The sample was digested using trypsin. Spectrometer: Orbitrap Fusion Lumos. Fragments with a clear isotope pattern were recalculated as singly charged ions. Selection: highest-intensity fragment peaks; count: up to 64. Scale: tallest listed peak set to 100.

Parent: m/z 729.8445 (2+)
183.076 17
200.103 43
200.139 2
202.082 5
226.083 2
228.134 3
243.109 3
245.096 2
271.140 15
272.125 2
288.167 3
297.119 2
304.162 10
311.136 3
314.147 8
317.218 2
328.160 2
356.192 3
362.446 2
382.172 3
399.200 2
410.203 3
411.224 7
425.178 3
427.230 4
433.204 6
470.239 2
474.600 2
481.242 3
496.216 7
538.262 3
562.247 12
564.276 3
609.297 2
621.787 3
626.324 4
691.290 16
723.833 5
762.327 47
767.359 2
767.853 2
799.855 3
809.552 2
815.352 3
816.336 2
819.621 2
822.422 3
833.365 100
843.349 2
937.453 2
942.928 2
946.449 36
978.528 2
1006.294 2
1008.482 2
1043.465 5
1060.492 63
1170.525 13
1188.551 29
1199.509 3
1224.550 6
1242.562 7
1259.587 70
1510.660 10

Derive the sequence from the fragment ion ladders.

The 2+ precursor ion, m/z 729.8445, has neutral mass 1457.674 Da.

The y series goes from the C-terminus, and its starting value is water plus a proton (19.018):
y2 304.162: +285.144 = possibly E + R, or V + W
y3 433.204: +129.042 = E
y4 562.247: +129.043 = E
y5 691.290: +129.043 = E
y6 762.327: +71.037 = A
y7 833.365: +71.038 = A
y8 946.449: +113.084 = L/I
y9 1060.492: +114.043 = N
y10 1188.551: +128.059 = Q
y11 1259.587: +71.036 = A
Delta mass, final y ion to intact peptide (MH+): 199.09 = possibly A + Q

With a proton (1.007) as the starting point, the b ladder from the N-terminus reads:
b2 200.103: +199.096 = possibly A + Q
b3 271.140: +71.037 = A
b4 399.200: +128.060 = Q
b6 626.324: +227.124 = possibly A + R, or L/I + N, or Q + V

That gives <199.096>AQNLAAEEE<285.144>; these steps do not settle the rest. Mass does not tell L from I, so L stands for either.

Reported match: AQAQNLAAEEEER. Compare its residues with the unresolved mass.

AQ weighs 199.096, for the gap of 199.096.
ER weighs 285.144, for the gap of 285.144.
Calculated mass 1457.675 Da; observed 1457.674 Da.

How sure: 99%
Annotated peaks:
183.076	b2-NH3
200.103	b2
200.139	int(NL-CO)
228.134	int(NL)
243.109	int(QN)
271.140	b3
272.125	int(AAE)
304.162	y2
314.147	int(AQN)
328.160	int(QAQ)
356.192	int(QNL)
382.172	b4-NH3
399.200	b4
427.230	int(AQNL)
433.204	y3
496.216	b5-NH3
562.247	y4
609.297	b6-NH3
621.787	y11-NH3^2
626.324	b6
691.290	y5
762.327	y6
815.352	y7-H2O
816.336	y7-NH3
833.365	y7
946.449	y8
1008.482	b10-H2O
1043.465	y9-NH3
1060.492	y9
1188.551	y10
1242.562	y11-NH3
1259.587	y11